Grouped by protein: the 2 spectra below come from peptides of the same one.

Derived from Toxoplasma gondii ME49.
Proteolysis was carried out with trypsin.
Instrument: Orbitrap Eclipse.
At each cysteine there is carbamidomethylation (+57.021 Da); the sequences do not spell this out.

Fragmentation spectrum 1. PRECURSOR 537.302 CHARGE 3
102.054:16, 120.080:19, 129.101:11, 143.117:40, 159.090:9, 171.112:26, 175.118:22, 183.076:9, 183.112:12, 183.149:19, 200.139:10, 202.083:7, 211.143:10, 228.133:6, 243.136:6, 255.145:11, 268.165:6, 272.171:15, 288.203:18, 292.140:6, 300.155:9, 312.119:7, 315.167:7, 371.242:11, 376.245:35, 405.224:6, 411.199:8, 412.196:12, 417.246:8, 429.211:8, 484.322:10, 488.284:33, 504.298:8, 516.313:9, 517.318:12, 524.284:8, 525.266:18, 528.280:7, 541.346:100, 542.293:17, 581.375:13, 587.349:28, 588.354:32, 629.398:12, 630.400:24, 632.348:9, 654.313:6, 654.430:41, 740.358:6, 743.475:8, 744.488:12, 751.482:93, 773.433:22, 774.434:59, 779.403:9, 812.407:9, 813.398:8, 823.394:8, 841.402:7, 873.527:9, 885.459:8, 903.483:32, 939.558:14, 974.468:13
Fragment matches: 175.118 is y1 +R, 272.171 is y2 +P, 371.242 is y3 +V, 484.322 is y4 +L, 541.346 is y5 +G, 654.430 is y6 +L, 751.482 is y7 +P, 376.245 is y7 2+, 939.558 is y9 +ST, 228.133 is b2 +QV, 315.167 is b3 +S, 429.211 is b4 +N, 542.293 is b5 +I, 255.145 is y2-NH3, 411.199 is b4-H2O, 524.284 is b5-H2O, 525.266 is b5-NH3, 654.313 is b6-NH3, 740.358 is b7-H2O, 841.402 is b8-H2O, 200.139 is a2, 143.117 is int(LG-CO), 171.112 is int(LG), 183.149 is int(PL-CO), 202.083 is int(SN), 211.143 is int(PL), 243.136 is int(IE), 268.165 is int(PLG), 102.054 is immonium E
Hits:
* QVSNIESTPLGLVPR | 0.99

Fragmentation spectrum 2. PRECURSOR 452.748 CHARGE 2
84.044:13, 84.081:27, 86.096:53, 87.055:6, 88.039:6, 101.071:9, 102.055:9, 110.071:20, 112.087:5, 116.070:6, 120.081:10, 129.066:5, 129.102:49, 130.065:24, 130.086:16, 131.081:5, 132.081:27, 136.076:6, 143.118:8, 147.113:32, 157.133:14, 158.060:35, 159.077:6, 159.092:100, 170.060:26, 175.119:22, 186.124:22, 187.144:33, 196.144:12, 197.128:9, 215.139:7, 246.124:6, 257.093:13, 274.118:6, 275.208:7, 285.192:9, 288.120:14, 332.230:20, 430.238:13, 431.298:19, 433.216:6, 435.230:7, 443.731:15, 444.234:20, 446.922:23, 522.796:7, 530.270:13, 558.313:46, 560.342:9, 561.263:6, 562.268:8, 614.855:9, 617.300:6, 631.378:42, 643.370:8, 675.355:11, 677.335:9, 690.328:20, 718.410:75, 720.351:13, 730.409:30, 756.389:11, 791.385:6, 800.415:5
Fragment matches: 147.113 is y1 +K, 275.208 is y2 +K, 332.230 is y3 +G, 431.298 is y4 +V, 560.342 is y5 +E, 631.378 is y6 +A, 718.410 is y7 +S, 274.118 is b2 +WS, 129.102 is y1-H2O, 130.086 is y1-NH3, 246.124 is a2, 444.234 is precursor-NH3 2+, 285.192 is int(VGK), 288.120 is int(SAE), 84.044 is immonium E-H2O, 84.081 is immonium K-NH3, 102.055 is immonium E, 159.092 is immonium W
Hits:
* WSAEVGKK | 0.99

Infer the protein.
Microtubule associated protein SPM2 (SPM2, S8GR18).

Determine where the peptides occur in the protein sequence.
WSAEVGKK (136-143), QVSNIESTPLGLVPR (255-269).

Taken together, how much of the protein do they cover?
23 of 357 residues covered (6%).